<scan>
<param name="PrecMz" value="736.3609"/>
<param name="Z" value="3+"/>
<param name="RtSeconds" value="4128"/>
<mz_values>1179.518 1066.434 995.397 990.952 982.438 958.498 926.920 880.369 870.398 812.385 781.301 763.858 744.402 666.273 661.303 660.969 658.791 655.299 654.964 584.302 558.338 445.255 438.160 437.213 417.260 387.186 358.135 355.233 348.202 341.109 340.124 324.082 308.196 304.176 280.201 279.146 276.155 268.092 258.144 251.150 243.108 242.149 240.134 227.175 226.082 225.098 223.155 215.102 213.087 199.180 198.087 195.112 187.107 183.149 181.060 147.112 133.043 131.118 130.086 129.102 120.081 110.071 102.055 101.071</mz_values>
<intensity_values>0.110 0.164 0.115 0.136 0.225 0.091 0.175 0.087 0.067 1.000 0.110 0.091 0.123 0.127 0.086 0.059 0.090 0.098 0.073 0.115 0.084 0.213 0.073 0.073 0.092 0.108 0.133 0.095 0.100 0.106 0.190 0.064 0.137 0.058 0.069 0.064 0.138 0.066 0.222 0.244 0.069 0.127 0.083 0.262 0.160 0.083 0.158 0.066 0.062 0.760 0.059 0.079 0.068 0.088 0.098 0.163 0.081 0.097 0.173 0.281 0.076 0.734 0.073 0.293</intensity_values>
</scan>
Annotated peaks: 101.071 -> immonium Q | 102.055 -> immonium E | 110.071 -> immonium H | 129.102 -> y1-H2O | 130.086 -> y1-NH3 | 133.043 -> immonium C(cam) | 147.112 -> y1 | 187.107 -> int. DV-CO | 195.112 -> int. PP | 199.180 -> a2 | 213.087 -> int. DP | 215.102 -> int. DV | 223.155 -> int. IH-CO | 227.175 -> b2 | 242.149 -> int. LQ | 243.108 -> int. QN | 251.150 -> int. IH | 258.144 -> y2-H2O | 276.155 -> y2 | 308.196 -> int. PPI | 348.202 -> int. PIH | 355.233 -> b3 | 358.135 -> int. QND | 387.186 -> y3-H2O | 437.213 -> int. HLAD | 445.255 -> int. PPIH | 558.338 -> int. PPIHL | 584.302 -> b5 | 658.791 -> y11++ | 660.969 -> y17+++ | 661.303 -> y17+++ M+1 | 666.273 -> y5 | 763.858 -> y13++ | 781.301 -> y6 | 812.385 -> y14++ | 880.369 -> y7 | 926.920 -> y16++ | 982.438 -> y17-NH3++ | 990.952 -> y17++ | 995.397 -> y8 | 1066.434 -> y9 | 1179.518 -> y10
Suggested sequence: LLQNDPPIHLADVDC[Carbamidomethyl]TEEK
Match confidence: 99%
Alternative assignments: none in contention
Calculated monoisotopic mass: 2206.0576 Da; Share of listed intensity explained: 80%; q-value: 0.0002; Observed mass: 2206.061 Da

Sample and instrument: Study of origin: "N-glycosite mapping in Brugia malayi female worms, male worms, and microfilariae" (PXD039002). The specimen is from Brugia malayi. Sample details: material: microfilariae; time: microfilariae; treatment: PNGase F deglycosylation in 18O water; extract: total tryptic peptides (no enrichment). The protease here was trypsin. MS2 spectra: HCD, acquired on Q Exactive.